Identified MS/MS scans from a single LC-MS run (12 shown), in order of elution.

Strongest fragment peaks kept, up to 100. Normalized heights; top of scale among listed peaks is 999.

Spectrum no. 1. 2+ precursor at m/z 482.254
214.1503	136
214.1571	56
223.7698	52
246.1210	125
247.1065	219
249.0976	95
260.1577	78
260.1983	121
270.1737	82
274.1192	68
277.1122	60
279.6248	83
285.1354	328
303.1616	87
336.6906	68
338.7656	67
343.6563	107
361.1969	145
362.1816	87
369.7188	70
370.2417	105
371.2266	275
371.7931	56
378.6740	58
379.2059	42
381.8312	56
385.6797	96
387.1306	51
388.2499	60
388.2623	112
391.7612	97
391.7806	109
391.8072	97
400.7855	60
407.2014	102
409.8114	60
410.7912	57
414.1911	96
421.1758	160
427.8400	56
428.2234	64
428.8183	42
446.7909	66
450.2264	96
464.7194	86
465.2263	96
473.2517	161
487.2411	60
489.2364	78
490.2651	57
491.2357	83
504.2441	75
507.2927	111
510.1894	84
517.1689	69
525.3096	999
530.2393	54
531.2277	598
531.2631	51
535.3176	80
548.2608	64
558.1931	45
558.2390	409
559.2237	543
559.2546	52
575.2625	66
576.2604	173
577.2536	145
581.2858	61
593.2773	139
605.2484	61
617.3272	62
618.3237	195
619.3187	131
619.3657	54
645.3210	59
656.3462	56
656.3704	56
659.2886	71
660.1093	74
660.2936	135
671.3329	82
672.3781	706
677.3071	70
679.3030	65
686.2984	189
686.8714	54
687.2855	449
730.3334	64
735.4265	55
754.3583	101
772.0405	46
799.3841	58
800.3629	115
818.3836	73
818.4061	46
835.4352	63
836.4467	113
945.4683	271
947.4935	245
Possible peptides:
* QYFHQLK - 99%
Explained intensity: 41%
Backbone bonds with an ion: 5 of 6
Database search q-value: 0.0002
Organism: Bos taurus
Assigned peaks: y2 (260.1983), y3 (388.2499), y4 (525.3096), y5 (672.3781), y5²⁺ (336.6906), y6 (835.4352), b4 (576.2604), y3-H2O (370.2417), y3-NH3 (371.2266), y6-NH3 (818.4061), b2-H2O (274.1192), b3-H2O (421.1758), b4-H2O (558.2390), b4-NH3 (559.2237), b4-H2O²⁺ (279.6248), b5-H2O (686.2984), b5-NH3 (687.2855), b5-H2O²⁺ (343.6563), b6-H2O (799.3841), b6-NH3 (800.3629), a4 (548.2608), p-H2O²⁺ (473.2517), int(HQL) (379.2059)

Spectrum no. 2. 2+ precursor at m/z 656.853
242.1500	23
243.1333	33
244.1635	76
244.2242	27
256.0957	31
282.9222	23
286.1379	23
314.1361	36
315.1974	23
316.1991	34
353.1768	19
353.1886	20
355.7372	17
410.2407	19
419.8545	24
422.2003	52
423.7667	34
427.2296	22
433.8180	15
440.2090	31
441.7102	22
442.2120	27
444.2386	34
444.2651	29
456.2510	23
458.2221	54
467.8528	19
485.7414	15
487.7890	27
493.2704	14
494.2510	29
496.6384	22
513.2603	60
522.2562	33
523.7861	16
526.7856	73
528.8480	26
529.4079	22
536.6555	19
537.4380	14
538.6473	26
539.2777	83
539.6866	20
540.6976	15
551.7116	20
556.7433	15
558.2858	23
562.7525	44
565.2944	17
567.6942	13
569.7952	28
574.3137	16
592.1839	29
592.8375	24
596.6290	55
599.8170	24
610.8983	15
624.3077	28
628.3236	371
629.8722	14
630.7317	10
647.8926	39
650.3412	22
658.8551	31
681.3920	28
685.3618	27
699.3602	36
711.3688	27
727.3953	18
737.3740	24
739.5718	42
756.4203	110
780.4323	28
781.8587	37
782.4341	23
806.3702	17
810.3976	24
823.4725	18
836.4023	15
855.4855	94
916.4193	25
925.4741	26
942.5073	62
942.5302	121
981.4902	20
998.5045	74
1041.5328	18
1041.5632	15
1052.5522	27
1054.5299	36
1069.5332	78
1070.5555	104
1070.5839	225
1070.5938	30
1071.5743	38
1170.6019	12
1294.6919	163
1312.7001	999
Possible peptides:
* ELQSVKPSEAPK - 99%
Explained intensity: 56%
Backbone bonds with an ion: 9 of 11
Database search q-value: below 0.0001
Organism: Bos taurus
Assigned peaks: y2 (244.1635), y3 (315.1974), y4 (444.2386), y6 (628.3236), y7 (756.4203), y8 (855.4855), y9 (942.5302), y10 (1070.5839), b2 (243.1333), b4 (458.2221), b7 (782.4341), b9 (998.5045), b10 (1069.5332), y5-H2O (513.2603), y9-NH3 (925.4741), y10-H2O (1052.5522), y10-H2O²⁺ (526.7856), b3-H2O (353.1768), b4-H2O (440.2090), b5-H2O (539.2777), b9-NH3 (981.4902), p (1312.7001)

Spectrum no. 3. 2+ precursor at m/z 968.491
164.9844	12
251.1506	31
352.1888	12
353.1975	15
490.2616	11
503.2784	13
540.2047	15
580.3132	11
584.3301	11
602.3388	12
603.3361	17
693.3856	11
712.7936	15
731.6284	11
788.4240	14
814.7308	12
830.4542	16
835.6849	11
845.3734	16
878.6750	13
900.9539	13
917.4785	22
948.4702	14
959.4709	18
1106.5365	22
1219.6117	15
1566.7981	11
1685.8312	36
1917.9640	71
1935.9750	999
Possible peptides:
* HLTHLDLSSNSLDAAVSR - 90%
Explained intensity: 78%
Backbone bonds with an ion: 5 of 17
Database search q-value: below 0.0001
Organism: Bos taurus
Assigned peaks: y11 (1106.5365), y12 (1219.6117), y16 (1685.8312), b2 (251.1506), b5 (602.3388), b7 (830.4542), b8 (917.4785), y15-H2O (1566.7981), b5-H2O (584.3301), p (1935.9750)

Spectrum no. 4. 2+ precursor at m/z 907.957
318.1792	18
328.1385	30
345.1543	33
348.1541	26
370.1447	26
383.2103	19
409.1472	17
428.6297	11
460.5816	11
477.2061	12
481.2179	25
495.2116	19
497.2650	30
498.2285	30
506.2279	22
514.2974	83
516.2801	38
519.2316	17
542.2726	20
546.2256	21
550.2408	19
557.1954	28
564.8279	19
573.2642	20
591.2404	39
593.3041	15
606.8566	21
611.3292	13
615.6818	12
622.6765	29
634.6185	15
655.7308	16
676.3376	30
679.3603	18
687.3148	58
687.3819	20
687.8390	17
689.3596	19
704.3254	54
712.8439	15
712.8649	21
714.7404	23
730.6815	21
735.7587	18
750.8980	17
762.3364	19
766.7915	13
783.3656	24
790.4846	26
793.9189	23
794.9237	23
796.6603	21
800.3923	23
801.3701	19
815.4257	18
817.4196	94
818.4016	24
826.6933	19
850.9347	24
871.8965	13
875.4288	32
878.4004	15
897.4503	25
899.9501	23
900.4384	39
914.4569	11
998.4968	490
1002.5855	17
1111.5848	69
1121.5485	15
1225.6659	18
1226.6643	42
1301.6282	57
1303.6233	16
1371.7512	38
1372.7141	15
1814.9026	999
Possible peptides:
* GGNSQFLLPSHYPEIR - 99%
Explained intensity: 64%
Backbone bonds with an ion: 8 of 15
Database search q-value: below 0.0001
Organism: Bos taurus
Assigned peaks: y4 (514.2974), y8 (998.4968), y9 (1111.5848), y11 (1371.7512), y13²⁺ (793.9189), y14²⁺ (850.9347), b6 (591.2404), b7 (704.3254), b8 (817.4196), b9 (914.4569), b12 (1301.6282), y4-NH3 (497.2650), b7-NH3 (687.3148), b8-NH3 (800.3923), b9-NH3 (897.4503), b11-NH3 (1121.5485), a7 (676.3376), p (1814.9026), int(NSQF) (477.2061)

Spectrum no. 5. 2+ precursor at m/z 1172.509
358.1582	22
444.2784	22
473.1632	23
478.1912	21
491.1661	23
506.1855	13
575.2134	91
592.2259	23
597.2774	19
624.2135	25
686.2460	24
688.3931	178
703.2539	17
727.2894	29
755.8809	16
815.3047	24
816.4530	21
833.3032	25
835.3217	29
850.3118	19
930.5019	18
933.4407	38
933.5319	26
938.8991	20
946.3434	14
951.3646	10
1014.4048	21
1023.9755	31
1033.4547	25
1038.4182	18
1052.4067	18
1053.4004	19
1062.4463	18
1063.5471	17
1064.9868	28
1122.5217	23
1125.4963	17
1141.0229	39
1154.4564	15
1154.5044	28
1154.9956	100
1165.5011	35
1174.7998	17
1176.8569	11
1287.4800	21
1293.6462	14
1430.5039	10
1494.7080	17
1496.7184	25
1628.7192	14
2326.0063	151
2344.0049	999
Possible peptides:
* ESM(ox)VEEENSFSENQPFPSLK - 90%
Explained intensity: 53%
Backbone bonds with an ion: 7 of 19
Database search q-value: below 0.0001
Organism: Bos taurus
Assigned peaks: y4 (444.2784), y6 (688.3931), y7 (816.4530), y8 (930.5019), y11 (1293.6462), y13 (1494.7080), b5 (592.2259), b7 (850.3118), b6-H2O (703.2539), b8-H2O (946.3434), p (2344.0049)

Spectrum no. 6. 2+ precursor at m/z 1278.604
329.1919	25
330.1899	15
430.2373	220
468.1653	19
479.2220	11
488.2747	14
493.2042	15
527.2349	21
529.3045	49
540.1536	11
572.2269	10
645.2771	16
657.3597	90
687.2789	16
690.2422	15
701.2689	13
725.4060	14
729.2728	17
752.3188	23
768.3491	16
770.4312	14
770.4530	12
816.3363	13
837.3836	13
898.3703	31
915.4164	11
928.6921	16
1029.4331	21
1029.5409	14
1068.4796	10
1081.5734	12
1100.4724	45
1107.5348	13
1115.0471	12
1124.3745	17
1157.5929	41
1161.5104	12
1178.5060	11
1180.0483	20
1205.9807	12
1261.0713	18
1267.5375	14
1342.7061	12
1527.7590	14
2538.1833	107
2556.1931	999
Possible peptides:
* DVNQDTLENANSVEQELQVTPGR - 90%
Explained intensity: 73%
Backbone bonds with an ion: 10 of 22
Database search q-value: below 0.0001
Organism: Bos taurus
Assigned peaks: y3 (329.1919), y4 (430.2373), y5 (529.3045), y6 (657.3597), y7 (770.4530), y12 (1342.7061), y14 (1527.7590), b5 (572.2269), b8 (915.4164), b9 (1029.4331), b10 (1100.4724), b7-H2O (768.3491), b8-NH3 (898.3703), p (2556.1931)

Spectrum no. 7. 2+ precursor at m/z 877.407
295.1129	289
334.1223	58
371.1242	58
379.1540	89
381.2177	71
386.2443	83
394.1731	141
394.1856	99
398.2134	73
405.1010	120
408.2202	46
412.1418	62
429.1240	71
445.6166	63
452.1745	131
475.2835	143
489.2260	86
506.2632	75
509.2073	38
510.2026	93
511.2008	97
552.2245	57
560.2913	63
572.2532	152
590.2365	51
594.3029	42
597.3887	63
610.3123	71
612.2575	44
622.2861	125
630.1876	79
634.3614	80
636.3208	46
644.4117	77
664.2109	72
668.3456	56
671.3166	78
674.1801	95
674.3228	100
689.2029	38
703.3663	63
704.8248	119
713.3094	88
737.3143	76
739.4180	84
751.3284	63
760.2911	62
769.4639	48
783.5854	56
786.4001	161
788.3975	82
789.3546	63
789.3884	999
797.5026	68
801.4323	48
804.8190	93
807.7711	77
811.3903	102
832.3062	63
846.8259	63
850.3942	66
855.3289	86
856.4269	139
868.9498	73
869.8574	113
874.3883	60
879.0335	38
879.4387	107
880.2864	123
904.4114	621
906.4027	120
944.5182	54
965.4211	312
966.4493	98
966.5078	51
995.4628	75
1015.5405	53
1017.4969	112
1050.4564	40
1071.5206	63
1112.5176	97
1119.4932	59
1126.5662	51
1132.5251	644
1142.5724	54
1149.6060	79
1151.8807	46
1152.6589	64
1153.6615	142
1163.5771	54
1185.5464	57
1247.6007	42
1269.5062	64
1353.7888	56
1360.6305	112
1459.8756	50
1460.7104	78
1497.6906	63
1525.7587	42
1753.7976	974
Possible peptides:
* FM(ox)VDIDLDPGC(cam)TLNK - 99%
Explained intensity: 45%
Backbone bonds with an ion: 9 of 14
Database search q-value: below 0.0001
Organism: Bos taurus
Assigned peaks: y4 (475.2835), y7 (789.3884), y8 (904.4114), y9 (1017.4969), y10 (1132.5251), y12 (1360.6305), b2 (295.1129), b3 (394.1731), b4 (509.2073), b5 (622.2861), b6 (737.3143), b7 (850.3942), b8 (965.4211), b10 (1119.4932), y6-H2O (674.3228), b7-CH4SO (786.4001), p (1753.7976)

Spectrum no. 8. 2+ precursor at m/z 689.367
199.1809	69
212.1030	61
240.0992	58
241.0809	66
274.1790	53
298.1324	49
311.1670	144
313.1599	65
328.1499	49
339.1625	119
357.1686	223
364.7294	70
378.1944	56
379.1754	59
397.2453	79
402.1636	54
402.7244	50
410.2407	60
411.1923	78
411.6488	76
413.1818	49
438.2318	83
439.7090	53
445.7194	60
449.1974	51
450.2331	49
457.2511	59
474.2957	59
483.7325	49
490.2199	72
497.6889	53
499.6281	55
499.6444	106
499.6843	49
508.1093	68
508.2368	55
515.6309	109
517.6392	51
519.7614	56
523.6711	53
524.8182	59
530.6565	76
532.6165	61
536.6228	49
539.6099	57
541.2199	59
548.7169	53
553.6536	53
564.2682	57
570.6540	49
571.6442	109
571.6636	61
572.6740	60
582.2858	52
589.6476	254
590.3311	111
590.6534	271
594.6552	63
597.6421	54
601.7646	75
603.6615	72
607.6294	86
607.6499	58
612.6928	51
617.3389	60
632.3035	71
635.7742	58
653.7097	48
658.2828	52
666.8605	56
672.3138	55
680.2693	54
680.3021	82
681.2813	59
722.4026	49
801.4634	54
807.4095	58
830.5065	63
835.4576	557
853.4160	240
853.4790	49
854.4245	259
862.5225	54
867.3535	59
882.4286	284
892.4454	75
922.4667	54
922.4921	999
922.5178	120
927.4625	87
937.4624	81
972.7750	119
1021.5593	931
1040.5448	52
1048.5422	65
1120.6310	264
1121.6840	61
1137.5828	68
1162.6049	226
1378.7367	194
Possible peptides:
* EQVVSFVDSLVR - 90%
Explained intensity: 33%
Backbone bonds with an ion: 5 of 11
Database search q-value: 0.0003
Organism: Bos taurus
Assigned peaks: y4 (474.2957), y7 (835.4576), y8 (922.4921), y9 (1021.5593), y10 (1120.6310), b3 (357.1686), b2-H2O (240.0992), b2-NH3 (241.0809), b3-H2O (339.1625), b4-H2O (438.2318), int(SFVD) (449.1974)

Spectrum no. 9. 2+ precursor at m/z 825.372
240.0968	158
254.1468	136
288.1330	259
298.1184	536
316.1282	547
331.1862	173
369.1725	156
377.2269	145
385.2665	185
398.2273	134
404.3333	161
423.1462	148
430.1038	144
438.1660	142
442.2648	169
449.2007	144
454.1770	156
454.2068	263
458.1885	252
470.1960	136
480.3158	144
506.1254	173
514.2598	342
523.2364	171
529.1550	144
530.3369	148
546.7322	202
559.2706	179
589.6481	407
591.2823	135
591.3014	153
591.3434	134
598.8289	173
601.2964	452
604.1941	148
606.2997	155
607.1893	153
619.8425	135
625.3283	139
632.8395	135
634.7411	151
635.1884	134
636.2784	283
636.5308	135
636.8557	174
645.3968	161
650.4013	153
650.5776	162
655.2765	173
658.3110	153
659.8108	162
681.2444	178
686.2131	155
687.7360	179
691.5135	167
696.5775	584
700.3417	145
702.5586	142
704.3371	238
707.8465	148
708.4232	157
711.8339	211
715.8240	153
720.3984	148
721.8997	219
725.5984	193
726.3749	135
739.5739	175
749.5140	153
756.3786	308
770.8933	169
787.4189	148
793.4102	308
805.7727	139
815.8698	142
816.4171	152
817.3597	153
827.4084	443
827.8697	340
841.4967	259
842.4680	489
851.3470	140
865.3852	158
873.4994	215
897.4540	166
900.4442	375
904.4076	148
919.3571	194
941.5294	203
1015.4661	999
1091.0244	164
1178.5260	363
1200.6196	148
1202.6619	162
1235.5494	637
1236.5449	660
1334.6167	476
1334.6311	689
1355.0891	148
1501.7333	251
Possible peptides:
* EWVGYDDAISFGYK - 99%
Explained intensity: 27%
Backbone bonds with an ion: 7 of 13
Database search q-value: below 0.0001
Organism: Bos taurus
Assigned peaks: y4 (514.2598), y5 (601.2964), y8 (900.4442), y9 (1015.4661), y10 (1178.5260), y11 (1235.5494), y12 (1334.6311), b2 (316.1282), b2-H2O (298.1184), b4-H2O (454.2068), a2 (288.1330), y11 13C (1236.5449)

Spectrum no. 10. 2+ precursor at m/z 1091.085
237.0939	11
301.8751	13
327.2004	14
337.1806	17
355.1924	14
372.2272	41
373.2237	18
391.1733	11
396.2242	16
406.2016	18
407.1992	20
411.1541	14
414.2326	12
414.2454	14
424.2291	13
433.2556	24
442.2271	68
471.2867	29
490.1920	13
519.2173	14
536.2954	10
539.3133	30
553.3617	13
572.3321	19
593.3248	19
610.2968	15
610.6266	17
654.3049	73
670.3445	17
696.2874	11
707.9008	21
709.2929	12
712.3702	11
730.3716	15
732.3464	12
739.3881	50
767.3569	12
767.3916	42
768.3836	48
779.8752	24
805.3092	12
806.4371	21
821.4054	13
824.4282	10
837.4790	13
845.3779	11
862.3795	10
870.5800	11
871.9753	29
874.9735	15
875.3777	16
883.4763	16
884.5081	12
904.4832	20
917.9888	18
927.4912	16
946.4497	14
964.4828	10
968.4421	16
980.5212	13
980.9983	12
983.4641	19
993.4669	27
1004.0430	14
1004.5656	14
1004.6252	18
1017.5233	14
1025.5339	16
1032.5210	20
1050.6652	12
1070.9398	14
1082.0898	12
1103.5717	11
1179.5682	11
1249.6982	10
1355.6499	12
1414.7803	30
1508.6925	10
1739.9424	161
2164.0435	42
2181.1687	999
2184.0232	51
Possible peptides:
* SSGPIPDLPEGIIVAYTVPQK - 90%
Explained intensity: 61%
Backbone bonds with an ion: 9 of 20
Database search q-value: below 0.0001
Organism: Bos taurus
Assigned peaks: y3 (372.2272), y4 (471.2867), y5 (572.3321), y7 (806.4371), y13 (1414.7803), y13²⁺ (707.9008), y16 (1739.9424), y19²⁺ (1004.0430), b5 (442.2271), b7 (654.3049), b8 (767.3916), b10 (993.4669), y3-NH3 (355.1924), a5 (414.2326), a8 (739.3881), p-H2O²⁺ (1082.0898), p (2181.1687)

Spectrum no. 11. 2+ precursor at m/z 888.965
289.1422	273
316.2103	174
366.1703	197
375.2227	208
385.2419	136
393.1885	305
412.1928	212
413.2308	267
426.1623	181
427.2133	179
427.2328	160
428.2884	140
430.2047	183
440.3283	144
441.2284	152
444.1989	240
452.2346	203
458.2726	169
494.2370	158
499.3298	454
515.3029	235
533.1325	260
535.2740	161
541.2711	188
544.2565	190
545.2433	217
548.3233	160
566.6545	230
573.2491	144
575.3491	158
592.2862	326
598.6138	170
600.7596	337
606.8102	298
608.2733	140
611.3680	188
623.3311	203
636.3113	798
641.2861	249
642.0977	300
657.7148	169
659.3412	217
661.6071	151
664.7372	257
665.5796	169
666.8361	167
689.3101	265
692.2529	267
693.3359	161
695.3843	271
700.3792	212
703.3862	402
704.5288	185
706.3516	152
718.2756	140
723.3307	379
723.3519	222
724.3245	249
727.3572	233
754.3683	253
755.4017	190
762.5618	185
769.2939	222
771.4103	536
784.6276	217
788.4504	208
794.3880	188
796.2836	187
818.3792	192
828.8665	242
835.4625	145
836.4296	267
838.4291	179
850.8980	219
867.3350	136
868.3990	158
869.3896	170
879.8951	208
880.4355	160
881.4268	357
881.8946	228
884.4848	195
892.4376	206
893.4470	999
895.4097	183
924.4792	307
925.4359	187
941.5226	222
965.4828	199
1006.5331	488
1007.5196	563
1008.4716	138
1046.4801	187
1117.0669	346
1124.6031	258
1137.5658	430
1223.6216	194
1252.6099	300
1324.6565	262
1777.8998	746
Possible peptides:
* ILDIANMLGLSNTVM(ox)R - 90%
Explained intensity: 23%
Backbone bonds with an ion: 6 of 15
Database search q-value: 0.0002
Organism: Bos taurus
Assigned peaks: y5 (636.3113), y6 (723.3519), y7 (836.4296), y8 (893.4470), y9 (1006.5331), y10 (1137.5658), b7 (771.4103), b8 (884.4848), b9 (941.5226), y4-CH4SO (458.2726), y6-CH4SO (659.3412), b6-NH3 (623.3311), b7-NH3 (754.3683), b9-NH3 (924.4792), b11-NH3 (1124.6031)

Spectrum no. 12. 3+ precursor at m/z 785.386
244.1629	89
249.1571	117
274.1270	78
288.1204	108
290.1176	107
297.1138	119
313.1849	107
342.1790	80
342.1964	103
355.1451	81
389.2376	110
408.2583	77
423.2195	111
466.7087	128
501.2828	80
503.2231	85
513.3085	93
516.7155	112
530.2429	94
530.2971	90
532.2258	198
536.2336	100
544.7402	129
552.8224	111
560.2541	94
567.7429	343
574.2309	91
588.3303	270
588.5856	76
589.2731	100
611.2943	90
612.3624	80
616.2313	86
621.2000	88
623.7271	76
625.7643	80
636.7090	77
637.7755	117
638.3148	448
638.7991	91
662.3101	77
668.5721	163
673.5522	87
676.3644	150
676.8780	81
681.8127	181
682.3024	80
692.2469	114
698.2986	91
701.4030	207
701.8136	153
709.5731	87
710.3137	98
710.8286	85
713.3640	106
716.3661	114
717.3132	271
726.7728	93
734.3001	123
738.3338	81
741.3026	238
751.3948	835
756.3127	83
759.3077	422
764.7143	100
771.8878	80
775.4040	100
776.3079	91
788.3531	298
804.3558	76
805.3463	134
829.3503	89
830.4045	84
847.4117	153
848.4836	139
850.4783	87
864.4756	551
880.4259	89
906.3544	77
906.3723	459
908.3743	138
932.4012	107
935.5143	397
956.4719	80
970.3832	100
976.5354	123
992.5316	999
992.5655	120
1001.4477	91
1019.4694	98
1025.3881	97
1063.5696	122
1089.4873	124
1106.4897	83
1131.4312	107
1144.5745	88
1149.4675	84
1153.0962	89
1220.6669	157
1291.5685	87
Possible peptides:
* LTADDENFLSANAGAILSQFEK - 99%
Explained intensity: 35%
Backbone bonds with an ion: 11 of 21
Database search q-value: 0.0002
Organism: Bos taurus
Assigned peaks: y3 (423.2195), y5 (638.3148), y6 (751.3948), y7 (864.4756), y8 (935.5143), y9 (992.5316), y10 (1063.5696), b7 (759.3077), b8 (906.3723), b9 (1019.4694), b10 (1106.4897), b12 (1291.5685), y14-NH3²⁺ (716.3661), b7-H2O (741.3026), b9-H2O (1001.4477), int(AGAI) (313.1849)

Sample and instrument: The sample originates from Bos taurus. The study follows proteome changes across preimplantation development of bovine embryos produced in vivo in superovulated, inseminated donor cows. Pools of embryos at successive stages (8-12 cell, morula, compact morula, blastocyst in these runs) were compared by label-free spectral counting, with pairwise comparisons between consecutive stages. Embryo pools lysed, reduced, alkylated and Trypsin/LysC digested with PreOmics iST kit; one embryo-equivalent (~300 ng) on Aurora C18 nanoLC column, 120 min gradient, timsTOF Pro DDA-PASEF; spectral counting quantification. Recorded for this sample: strain: Holstein (donor dams); material: pooled embryos; setting: developed in vivo; time: blastocyst. Proteins were digested with trypsin. The measurements were made on timsTOF Pro.